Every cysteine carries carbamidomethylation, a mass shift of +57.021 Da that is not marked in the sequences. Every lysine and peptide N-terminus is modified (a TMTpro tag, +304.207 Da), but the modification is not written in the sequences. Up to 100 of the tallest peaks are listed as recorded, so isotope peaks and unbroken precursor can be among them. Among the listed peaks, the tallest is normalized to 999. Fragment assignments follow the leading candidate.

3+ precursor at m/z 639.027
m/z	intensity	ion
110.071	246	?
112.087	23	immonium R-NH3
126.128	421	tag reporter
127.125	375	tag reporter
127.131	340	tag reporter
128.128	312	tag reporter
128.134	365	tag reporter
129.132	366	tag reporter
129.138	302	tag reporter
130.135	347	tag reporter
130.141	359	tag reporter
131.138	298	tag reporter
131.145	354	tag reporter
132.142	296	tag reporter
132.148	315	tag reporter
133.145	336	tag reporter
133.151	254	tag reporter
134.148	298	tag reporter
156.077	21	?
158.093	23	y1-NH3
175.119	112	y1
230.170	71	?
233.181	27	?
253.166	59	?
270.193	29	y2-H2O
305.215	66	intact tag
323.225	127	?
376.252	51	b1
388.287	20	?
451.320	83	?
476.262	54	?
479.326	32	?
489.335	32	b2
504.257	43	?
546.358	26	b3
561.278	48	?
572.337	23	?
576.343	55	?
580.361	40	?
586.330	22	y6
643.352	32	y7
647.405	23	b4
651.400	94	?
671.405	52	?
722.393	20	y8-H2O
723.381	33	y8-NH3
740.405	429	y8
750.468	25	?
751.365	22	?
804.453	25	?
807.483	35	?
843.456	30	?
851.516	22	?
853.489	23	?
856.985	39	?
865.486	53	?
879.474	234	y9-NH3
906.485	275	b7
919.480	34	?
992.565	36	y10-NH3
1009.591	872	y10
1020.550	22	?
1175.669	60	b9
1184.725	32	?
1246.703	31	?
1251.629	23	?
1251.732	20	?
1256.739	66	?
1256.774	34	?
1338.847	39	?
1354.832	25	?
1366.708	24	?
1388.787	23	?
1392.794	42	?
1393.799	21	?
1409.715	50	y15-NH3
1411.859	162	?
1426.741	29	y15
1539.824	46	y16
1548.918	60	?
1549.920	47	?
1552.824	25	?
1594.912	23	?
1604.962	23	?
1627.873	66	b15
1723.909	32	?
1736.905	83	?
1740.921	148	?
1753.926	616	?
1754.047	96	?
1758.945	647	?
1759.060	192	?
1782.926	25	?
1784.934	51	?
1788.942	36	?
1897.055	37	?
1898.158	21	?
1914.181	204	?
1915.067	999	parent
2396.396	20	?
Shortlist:
1. ALGTSGN[Deamidated]LRPGPSGGLR - very strong
Mods: deamidation on N7
Cleavages seen: 10 of 16
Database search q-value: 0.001
Protein: SH3 and multiple ankyrin repeat domains protein 1 (Shank1, Q9WV48)
Observed mass: 1914.059 Da
Order not fixed by the main ion series: S5-N7, L8-R9, P12-G15

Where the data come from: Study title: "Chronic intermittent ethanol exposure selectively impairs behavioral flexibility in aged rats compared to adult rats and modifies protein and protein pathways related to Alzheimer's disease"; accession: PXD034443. The sample was prepared from Rattus norvegicus. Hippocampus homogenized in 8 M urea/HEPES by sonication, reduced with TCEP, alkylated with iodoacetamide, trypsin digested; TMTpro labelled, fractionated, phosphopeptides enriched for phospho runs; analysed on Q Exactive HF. Recorded for this sample: material: hippocampus; time: young adult (8 weeks old at start); tmt mix: ethanol gavage and water gavage rats; fraction: 5. Digested with trypsin. Source instrument: Q Exactive HF.